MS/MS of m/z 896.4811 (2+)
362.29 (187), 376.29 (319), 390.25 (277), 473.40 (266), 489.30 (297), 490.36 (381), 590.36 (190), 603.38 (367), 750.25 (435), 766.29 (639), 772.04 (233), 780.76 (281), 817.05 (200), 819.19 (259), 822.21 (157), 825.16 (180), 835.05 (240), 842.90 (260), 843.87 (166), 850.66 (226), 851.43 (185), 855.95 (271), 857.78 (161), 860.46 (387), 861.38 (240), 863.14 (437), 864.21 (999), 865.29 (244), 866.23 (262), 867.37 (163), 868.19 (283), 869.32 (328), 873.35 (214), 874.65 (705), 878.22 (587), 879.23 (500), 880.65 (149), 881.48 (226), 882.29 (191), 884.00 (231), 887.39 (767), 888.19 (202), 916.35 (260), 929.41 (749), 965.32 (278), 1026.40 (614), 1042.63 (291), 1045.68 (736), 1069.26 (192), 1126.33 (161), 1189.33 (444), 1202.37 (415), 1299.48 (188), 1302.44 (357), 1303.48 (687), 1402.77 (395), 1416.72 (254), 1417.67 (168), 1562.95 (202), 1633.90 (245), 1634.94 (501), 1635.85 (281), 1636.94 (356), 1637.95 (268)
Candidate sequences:
* [TMT6plex]-C[Carbamidomethyl]VTC[Carbamidomethyl]IYYLNK[TMT6plex] | 99%
PTMs: a TMT 6/10/11-plex tag on the N-terminus, carbamidomethylation on C1, carbamidomethylation on C4 and a TMT 6/10/11-plex tag on K10
Elemental formula: C75[13C]8H132N16[15N]2O21S2
Calculated monoisotopic mass: 1790.9465 Da
Explained intensity: 41%
Bonds covered: 9 of 9
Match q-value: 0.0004
Peak labels: {"a1": 362.29, "y1": 376.29, "b1": 390.25, "b2": 489.30, "y2": 490.36, "b3": 590.36, "y3": 603.38, "b4": 750.25, "y4": 766.29, "b5": 863.14, "precursor-H2O++": 887.39, "y5": 929.41, "b6": 1026.40, "y6": 1042.63, "b7": 1189.33, "y7": 1202.37, "b8": 1302.44, "y8": 1303.48, "y9": 1402.77, "b9": 1416.72, "b9 isotope": 1417.67}

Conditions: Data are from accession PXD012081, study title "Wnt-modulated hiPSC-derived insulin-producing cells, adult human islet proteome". Taxonomy: Homo sapiens. The sample: run type: fraction series; material: hiPSC-derived pancreatic endocrine cells and adult pancreatic islets (mixed in TMT pool); extract: basic pH reversed-phase peptide fraction. The enzyme used for digestion was trypsin. How were the spectra acquired? On Orbitrap Fusion, using CID. Low-resolution MS/MS; allow 0.5 m/z on fragment masses.